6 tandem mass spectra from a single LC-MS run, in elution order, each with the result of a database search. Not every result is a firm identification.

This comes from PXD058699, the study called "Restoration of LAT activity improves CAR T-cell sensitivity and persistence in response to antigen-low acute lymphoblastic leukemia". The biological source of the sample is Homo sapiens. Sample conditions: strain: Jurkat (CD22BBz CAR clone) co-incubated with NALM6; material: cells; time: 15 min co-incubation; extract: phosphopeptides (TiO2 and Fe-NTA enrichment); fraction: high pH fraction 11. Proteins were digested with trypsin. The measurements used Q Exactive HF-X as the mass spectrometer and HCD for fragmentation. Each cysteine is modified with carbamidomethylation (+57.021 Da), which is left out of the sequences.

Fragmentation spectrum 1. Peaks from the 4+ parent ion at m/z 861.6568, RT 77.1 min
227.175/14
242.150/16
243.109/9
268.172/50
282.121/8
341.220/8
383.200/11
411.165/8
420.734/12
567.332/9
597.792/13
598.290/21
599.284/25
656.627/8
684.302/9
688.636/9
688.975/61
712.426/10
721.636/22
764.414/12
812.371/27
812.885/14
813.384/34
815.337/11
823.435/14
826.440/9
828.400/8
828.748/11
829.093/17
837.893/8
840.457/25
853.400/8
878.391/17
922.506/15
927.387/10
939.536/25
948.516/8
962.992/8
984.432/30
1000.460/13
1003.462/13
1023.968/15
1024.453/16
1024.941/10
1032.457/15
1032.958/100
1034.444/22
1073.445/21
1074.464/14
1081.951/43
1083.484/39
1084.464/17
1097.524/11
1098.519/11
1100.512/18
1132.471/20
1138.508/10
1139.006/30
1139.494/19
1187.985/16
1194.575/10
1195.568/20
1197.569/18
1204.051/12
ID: IINQNSVAVLQTPPDIQS[Phospho]EHSR[Label:13C(6)]DGEMDDSR[Label:13C(6)]
Estimated confidence: medium, 70%
Other possibilities: IINQNSVAVLQTPPDIQSEHS[Phospho]R[Label:13C(6)]DGEMDDSR[Label:13C(6)] - very low, 20%
Annotated peaks for the first candidate:
227.175/14 (b2)
242.150/16 (internal LQ)
243.109/9 (internal NQ)
268.172/50 (y2)
282.121/8 (?)
341.220/8 (b3)
383.200/11 (y3)
411.165/8 (?)
420.734/12 (?)
567.332/9 (?)
597.792/13 (?)
598.290/21 (?)
599.284/25 (?)
656.627/8 (?)
684.302/9 (?)
688.636/9 (?)
688.975/61 (?)
712.426/10 (?)
721.636/22 (y18 3+)
764.414/12 (?)
812.371/27 (?)
812.885/14 (?)
813.384/34 (?)
815.337/11 (y7)
823.435/14 (b8-NH3)
826.440/9 (?)
828.400/8 (?)
828.748/11 (?)
829.093/17 (?)
837.893/8 (?)
840.457/25 (b8)
853.400/8 (?)
878.391/17 (y15-H3PO4 2+)
922.506/15 (b9-NH3)
927.387/10 (y15 2+)
939.536/25 (b9)
948.516/8 (?)
962.992/8 (?)
984.432/30 (y17-H3PO4 2+)
1000.460/13 (?)
1003.462/13 (?)
1023.968/15 (?)
1024.453/16 (?)
1024.941/10 (?)
1032.457/15 (?)
1032.958/100 (y18-H3PO4 2+)
1034.444/22 (?)
1073.445/21 (y18-NH3 2+)
1074.464/14 (y9-H2O)
1081.951/43 (y18 2+)
1083.484/39 (y19-H3PO4 2+)
1084.464/17 (?)
1097.524/11 (?)
1098.519/11 (?)
1100.512/18 (?)
1132.471/20 (y19 2+)
1138.508/10 (?)
1139.006/30 (?)
1139.494/19 (?)
1187.985/16 (y20-NH3 2+)
1194.575/10 (?)
1195.568/20 (?)
1197.569/18 (?)
1204.051/12 (y21-H3PO4 2+)

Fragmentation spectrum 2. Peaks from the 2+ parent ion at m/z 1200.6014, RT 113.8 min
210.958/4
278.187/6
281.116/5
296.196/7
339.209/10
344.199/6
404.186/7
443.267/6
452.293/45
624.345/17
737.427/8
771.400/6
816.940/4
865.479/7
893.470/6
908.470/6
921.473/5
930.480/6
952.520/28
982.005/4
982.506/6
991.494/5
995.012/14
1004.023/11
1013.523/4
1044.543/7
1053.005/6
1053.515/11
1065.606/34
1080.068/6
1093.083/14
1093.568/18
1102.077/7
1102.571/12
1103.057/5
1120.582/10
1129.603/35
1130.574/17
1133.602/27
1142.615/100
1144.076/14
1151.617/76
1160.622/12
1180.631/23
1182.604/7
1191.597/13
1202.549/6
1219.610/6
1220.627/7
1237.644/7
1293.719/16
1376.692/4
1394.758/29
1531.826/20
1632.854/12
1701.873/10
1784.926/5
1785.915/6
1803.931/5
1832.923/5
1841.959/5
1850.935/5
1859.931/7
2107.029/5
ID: VPVFGTS[Phospho]THTLDISQLGDLGTR[Label:13C(6)]
Estimated confidence: fairly high, 85%
Other possibilities: VPVFGT[Phospho]STHTLDISQLGDLGTR[Label:13C(6)] - very low, 10%
Annotated peaks for the first candidate:
210.958/4 (?)
278.187/6 (b3-H2O)
281.116/5 (?)
296.196/7 (b3)
339.209/10 (y3)
344.199/6 (internal PVF)
404.186/7 (?)
443.267/6 (b4)
452.293/45 (y4)
624.345/17 (y6)
737.427/8 (y7)
771.400/6 (b8-H3PO4)
816.940/4 (y15 2+)
865.479/7 (y8)
893.470/6 (?)
908.470/6 (b9-H3PO4)
921.473/5 (?)
930.480/6 (y18-H3PO4 2+)
952.520/28 (y9)
982.005/4 (?)
982.506/6 (b19-H3PO4 2+)
991.494/5 (?)
995.012/14 (?)
1004.023/11 (y19-H3PO4 2+)
1013.523/4 (?)
1044.543/7 (?)
1053.005/6 (y19 2+)
1053.515/11 (y19 2+ M+1)
1065.606/34 (y10)
1080.068/6 (?)
1093.083/14 (?)
1093.568/18 (?)
1102.077/7 (y21-H3PO4 2+)
1102.571/12 (y21-H3PO4 2+ M+1)
1103.057/5 (?)
1120.582/10 (?)
1129.603/35 (?)
1130.574/17 (?)
1133.602/27 (?)
1142.615/100 (?)
1144.076/14 (?)
1151.617/76 (parent-H3PO4 2+)
1160.622/12 (?)
1180.631/23 (y11)
1182.604/7 (?)
1191.597/13 (parent-H2O 2+)
1202.549/6 (b11-H2O)
1219.610/6 (?)
1220.627/7 (?)
1237.644/7 (?)
1293.719/16 (y12)
1376.692/4 (?)
1394.758/29 (y13)
1531.826/20 (y14)
1632.854/12 (y15)
1701.873/10 (y16-H3PO4)
1784.926/5 (?)
1785.915/6 (?)
1803.931/5 (?)
1832.923/5 (?)
1841.959/5 (?)
1850.935/5 (b18-H3PO4)
1859.931/7 (?)
2107.029/5 (?)

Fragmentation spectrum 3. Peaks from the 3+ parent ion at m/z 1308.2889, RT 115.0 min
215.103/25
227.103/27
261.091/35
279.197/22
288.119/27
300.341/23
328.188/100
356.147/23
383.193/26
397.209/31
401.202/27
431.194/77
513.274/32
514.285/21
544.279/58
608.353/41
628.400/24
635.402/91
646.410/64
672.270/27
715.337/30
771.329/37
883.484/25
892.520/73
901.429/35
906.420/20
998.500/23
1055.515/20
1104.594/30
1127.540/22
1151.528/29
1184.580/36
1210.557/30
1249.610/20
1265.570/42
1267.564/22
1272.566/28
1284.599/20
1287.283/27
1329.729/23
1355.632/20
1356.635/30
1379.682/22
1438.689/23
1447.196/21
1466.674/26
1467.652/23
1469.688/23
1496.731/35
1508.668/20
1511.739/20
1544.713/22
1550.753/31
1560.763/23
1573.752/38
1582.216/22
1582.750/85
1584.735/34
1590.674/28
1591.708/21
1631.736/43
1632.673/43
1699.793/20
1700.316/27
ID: VDLVSFPSSPIM[Oxidation]VDNDS[Phospho]SGTSDK[Label:2H(4)]DHSEILDGISNIK[Label:2H(4)]
Estimated confidence: very low, 25%
Other possibilities: VDLVSFPSSPIM[Oxidation]VDNDSSGTS[Phospho]DK[Label:2H(4)]DHSEILDGISNIK[Label:2H(4)] - very low, 20%; VDLVSFPSSPIM[Oxidation]VDNDSS[Phospho]GTSDK[Label:2H(4)]DHSEILDGISNIK[Label:2H(4)] - very low, 20%; VDLVSFPSSPIM[Oxidation]VDNDSSGT[Phospho]SDK[Label:2H(4)]DHSEILDGISNIK[Label:2H(4)] - very low, 10%
Annotated peaks for the first candidate:
215.103/25 (b2)
227.103/27 (?)
261.091/35 (?)
279.197/22 (?)
288.119/27 (?)
300.341/23 (?)
328.188/100 (b3)
356.147/23 (?)
383.193/26 (?)
397.209/31 (?)
401.202/27 (?)
431.194/77 (?)
513.274/32 (?)
514.285/21 (b5)
544.279/58 (?)
608.353/41 (?)
628.400/24 (?)
635.402/91 (y6)
646.410/64 (?)
672.270/27 (?)
715.337/30 (?)
771.329/37 (?)
883.484/25 (?)
892.520/73 (?)
901.429/35 (?)
906.420/20 (?)
998.500/23 (?)
1055.515/20 (?)
1104.594/30 (?)
1127.540/22 (?)
1151.528/29 (?)
1184.580/36 (?)
1210.557/30 (y22 2+)
1249.610/20 (?)
1265.570/42 (?)
1267.564/22 (?)
1272.566/28 (?)
1284.599/20 (?)
1287.283/27 (?)
1329.729/23 (y12)
1355.632/20 (?)
1356.635/30 (?)
1379.682/22 (?)
1438.689/23 (?)
1447.196/21 (y27-H3PO4 2+)
1466.674/26 (?)
1467.652/23 (?)
1469.688/23 (?)
1496.731/35 (?)
1508.668/20 (?)
1511.739/20 (?)
1544.713/22 (?)
1550.753/31 (?)
1560.763/23 (?)
1573.752/38 (?)
1582.216/22 (?)
1582.750/85 (y30-H3PO4 2+)
1584.735/34 (?)
1590.674/28 (?)
1591.708/21 (?)
1631.736/43 (y30 2+)
1632.673/43 (?)
1699.793/20 (y32-H3PO4 2+)
1700.316/27 (?)

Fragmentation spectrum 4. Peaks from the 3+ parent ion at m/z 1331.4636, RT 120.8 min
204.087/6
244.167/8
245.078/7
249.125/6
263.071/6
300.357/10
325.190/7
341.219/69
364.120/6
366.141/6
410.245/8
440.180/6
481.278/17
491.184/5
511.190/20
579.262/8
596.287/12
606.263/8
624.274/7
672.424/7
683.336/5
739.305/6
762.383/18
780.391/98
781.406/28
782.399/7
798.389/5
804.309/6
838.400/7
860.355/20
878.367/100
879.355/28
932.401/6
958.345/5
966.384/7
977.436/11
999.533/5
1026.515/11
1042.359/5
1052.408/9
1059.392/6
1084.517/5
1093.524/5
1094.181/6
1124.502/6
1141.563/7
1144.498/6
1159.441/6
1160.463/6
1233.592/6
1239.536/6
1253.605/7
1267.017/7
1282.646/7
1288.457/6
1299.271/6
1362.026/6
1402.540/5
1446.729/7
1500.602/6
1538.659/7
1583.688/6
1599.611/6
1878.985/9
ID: FTM[Oxidation]DLDS[Phospho]DEDFS[Phospho]DFDEKT[Phospho]DDEDFVPSDAS[Phospho]PPK
Estimated confidence: low, 55%
Other possibilities: none close
Annotated peaks:
204.087/6 (?)
244.167/8 (y2)
245.078/7 (internal DE)
249.125/6 (b2)
263.071/6 (internal M[Oxidation]D)
300.357/10 (?)
325.190/7 (?)
341.219/69 (y3)
364.120/6 (internal TM[Oxidation]D)
366.141/6 (?)
410.245/8 (y4-H3PO4)
440.180/6 (?)
481.278/17 (y5-H3PO4)
491.184/5 (y4-NH3)
511.190/20 (b4)
579.262/8 (y5)
596.287/12 (?)
606.263/8 (b5-H2O)
624.274/7 (b5)
672.424/7 (?)
683.336/5 (y7-H3PO4)
739.305/6 (b6)
762.383/18 (?)
780.391/98 (y8-H3PO4)
781.406/28 (?)
782.399/7 (?)
798.389/5 (?)
804.309/6 (?)
838.400/7 (?)
860.355/20 (y8-H2O)
878.367/100 (y8)
879.355/28 (?)
932.401/6 (?)
958.345/5 (?)
966.384/7 (?)
977.436/11 (y9)
999.533/5 (?)
1026.515/11 (y10-H3PO4)
1042.359/5 (?)
1052.408/9 (b9-H3PO4)
1059.392/6 (?)
1084.517/5 (?)
1093.524/5 (?)
1094.181/6 (?)
1124.502/6 (y10)
1141.563/7 (y11-H3PO4)
1144.498/6 (?)
1159.441/6 (?)
1160.463/6 (?)
1233.592/6 (?)
1239.536/6 (y11)
1253.605/7 (?)
1267.017/7 (?)
1282.646/7 (?)
1288.457/6 (?)
1299.271/6 (?)
1362.026/6 (?)
1402.540/5 (?)
1446.729/7 (?)
1500.602/6 (?)
1538.659/7 (?)
1583.688/6 (?)
1599.611/6 (?)
1878.985/9 (?)

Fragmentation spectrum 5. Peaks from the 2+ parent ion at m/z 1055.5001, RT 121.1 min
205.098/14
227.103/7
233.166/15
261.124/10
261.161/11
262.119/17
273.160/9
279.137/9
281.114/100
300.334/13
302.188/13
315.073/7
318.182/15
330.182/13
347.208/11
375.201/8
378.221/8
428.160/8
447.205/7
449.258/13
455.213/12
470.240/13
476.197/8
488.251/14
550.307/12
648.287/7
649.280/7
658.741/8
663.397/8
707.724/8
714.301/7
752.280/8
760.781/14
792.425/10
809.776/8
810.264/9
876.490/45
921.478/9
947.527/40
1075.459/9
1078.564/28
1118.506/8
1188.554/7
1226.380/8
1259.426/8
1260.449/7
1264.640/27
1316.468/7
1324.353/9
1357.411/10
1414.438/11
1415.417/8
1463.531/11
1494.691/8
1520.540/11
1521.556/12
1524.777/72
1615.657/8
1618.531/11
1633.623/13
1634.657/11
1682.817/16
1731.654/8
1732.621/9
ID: S[Phospho]FIGTPYWMAPEVAAVER[Label:13C(6)]
Estimated confidence: fairly high, 90%
Other possibilities: none close
Annotated peaks:
205.098/14 (?)
227.103/7 (?)
233.166/15 (?)
261.124/10 (?)
261.161/11 (?)
262.119/17 (?)
273.160/9 (?)
279.137/9 (?)
281.114/100 (?)
300.334/13 (?)
302.188/13 (?)
315.073/7 (b2)
318.182/15 (internal FIG)
330.182/13 (b3-H3PO4)
347.208/11 (?)
375.201/8 (?)
378.221/8 (?)
428.160/8 (b3)
447.205/7 (internal PYW)
449.258/13 (?)
455.213/12 (?)
470.240/13 (?)
476.197/8 (?)
488.251/14 (b5-H3PO4)
550.307/12 (?)
648.287/7 (?)
649.280/7 (internal PYWMA)
658.741/8 (?)
663.397/8 (?)
707.724/8 (?)
714.301/7 (?)
752.280/8 (?)
760.781/14 (?)
792.425/10 (?)
809.776/8 (?)
810.264/9 (?)
876.490/45 (y8)
921.478/9 (?)
947.527/40 (y9)
1075.459/9 (?)
1078.564/28 (y10)
1118.506/8 (?)
1188.554/7 (?)
1226.380/8 (?)
1259.426/8 (?)
1260.449/7 (?)
1264.640/27 (y11)
1316.468/7 (?)
1324.353/9 (?)
1357.411/10 (?)
1414.438/11 (?)
1415.417/8 (?)
1463.531/11 (?)
1494.691/8 (?)
1520.540/11 (?)
1521.556/12 (?)
1524.777/72 (y13)
1615.657/8 (?)
1618.531/11 (?)
1633.623/13 (?)
1634.657/11 (?)
1682.817/16 (y15)
1731.654/8 (?)
1732.621/9 (?)

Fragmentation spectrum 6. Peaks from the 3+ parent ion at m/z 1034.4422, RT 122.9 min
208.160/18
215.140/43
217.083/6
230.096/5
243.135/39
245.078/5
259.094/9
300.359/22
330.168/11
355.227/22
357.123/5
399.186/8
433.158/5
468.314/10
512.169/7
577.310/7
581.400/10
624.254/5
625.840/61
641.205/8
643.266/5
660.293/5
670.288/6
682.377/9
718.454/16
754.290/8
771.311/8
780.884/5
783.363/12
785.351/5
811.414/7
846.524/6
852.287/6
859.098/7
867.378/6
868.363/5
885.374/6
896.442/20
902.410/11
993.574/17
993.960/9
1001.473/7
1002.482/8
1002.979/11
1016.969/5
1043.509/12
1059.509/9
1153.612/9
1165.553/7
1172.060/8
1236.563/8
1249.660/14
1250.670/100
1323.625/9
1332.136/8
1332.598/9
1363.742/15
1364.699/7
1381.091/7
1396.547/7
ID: LESSEENLS[Phospho]S[Phospho]EDEELPCFQHLLFGK[Label:2H(4)]
Estimated confidence: medium, 65%
Other possibilities: LESS[Phospho]EENLSS[Phospho]EDEELPCFQHLLFGK[Label:2H(4)] - very low, 20%; LESS[Phospho]EENLS[Phospho]SEDEELPCFQHLLFGK[Label:2H(4)] - very low, 15%
Annotated peaks for the first candidate:
208.160/18 (y2)
215.140/43 (a2)
217.083/6 (internal ES)
230.096/5 (?)
243.135/39 (b2)
245.078/5 (internal ED)
259.094/9 (internal EE)
300.359/22 (?)
330.168/11 (b3)
355.227/22 (y3)
357.123/5 (?)
399.186/8 (b4-H2O)
433.158/5 (internal ESSE)
468.314/10 (y4)
512.169/7 (?)
577.310/7 (y9 2+)
581.400/10 (y5)
624.254/5 (?)
625.840/61 (y10 2+)
641.205/8 (?)
643.266/5 (?)
660.293/5 (?)
670.288/6 (?)
682.377/9 (y11 2+)
718.454/16 (y6)
754.290/8 (?)
771.311/8 (b7-H2O)
780.884/5 (?)
783.363/12 (internal PCFQHL)
785.351/5 (?)
811.414/7 (y13 2+)
846.524/6 (y7)
852.287/6 (?)
859.098/7 (?)
867.378/6 (?)
868.363/5 (?)
885.374/6 (b8-NH3)
896.442/20 (?)
902.410/11 (b8)
993.574/17 (y8)
993.960/9 (?)
1001.473/7 (?)
1002.482/8 (?)
1002.979/11 (?)
1016.969/5 (y16 2+)
1043.509/12 (?)
1059.509/9 (?)
1153.612/9 (y9)
1165.553/7 (?)
1172.060/8 (?)
1236.563/8 (?)
1249.660/14 (?)
1250.670/100 (y10)
1323.625/9 (?)
1332.136/8 (?)
1332.598/9 (?)
1363.742/15 (y11)
1364.699/7 (?)
1381.091/7 (y23-H3PO4 2+)
1396.547/7 (?)